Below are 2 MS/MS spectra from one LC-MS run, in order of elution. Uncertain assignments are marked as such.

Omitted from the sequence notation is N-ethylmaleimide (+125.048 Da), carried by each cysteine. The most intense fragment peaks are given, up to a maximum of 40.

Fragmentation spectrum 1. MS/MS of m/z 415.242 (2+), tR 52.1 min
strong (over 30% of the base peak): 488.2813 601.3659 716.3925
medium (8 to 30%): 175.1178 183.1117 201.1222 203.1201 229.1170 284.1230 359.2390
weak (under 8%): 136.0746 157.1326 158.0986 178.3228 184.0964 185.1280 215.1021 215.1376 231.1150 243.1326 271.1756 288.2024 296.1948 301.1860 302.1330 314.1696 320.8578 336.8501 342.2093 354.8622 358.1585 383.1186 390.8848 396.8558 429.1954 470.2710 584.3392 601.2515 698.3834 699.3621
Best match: IDIEALR
Match probability: 65%
Other candidates: LDLEALR, 30%
Leucine and isoleucine cannot be told apart here.
Marked peaks (top candidate): {"175.1178": "y1", "288.2024": "y2", "359.2390": "y3", "488.2813": "y4", "601.3659": "y5", "301.1860": "y5²⁺", "716.3925": "y6", "229.1170": "b2", "271.1756": "y2-NH3", "342.2093": "y3-NH3", "470.2710": "y4-H2O", "584.3392": "y5-NH3", "698.3834": "y6-H2O", "699.3621": "y6-NH3", "201.1222": "a2", "157.1326": "int(AL-CO)", "185.1280": "int(AL)", "215.1376": "int(IE-CO)", "243.1326": "int(IE)", "314.1696": "int(IEA)", "358.1585": "int(DIE)", "429.1954": "int(DIEA)"}

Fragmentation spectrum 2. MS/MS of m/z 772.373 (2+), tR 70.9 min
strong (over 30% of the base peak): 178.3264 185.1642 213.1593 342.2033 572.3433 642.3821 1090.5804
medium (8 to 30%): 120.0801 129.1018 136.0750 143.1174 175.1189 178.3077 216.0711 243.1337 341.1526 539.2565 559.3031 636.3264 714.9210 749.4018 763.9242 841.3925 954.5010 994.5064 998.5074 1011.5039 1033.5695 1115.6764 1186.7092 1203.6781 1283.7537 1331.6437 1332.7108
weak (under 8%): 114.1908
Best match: not identified

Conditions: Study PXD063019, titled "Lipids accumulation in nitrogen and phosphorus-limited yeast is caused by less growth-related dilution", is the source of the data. Organisms in this study: Yarrowia lipolytica and Rhodotorula toruloides. Experimental condition: strain: IFO0880; material: cells; method: label-free data-dependent acquisition, Orbitrap Fusion Lumos. Enzyme: trypsin. Fragmented by HCD.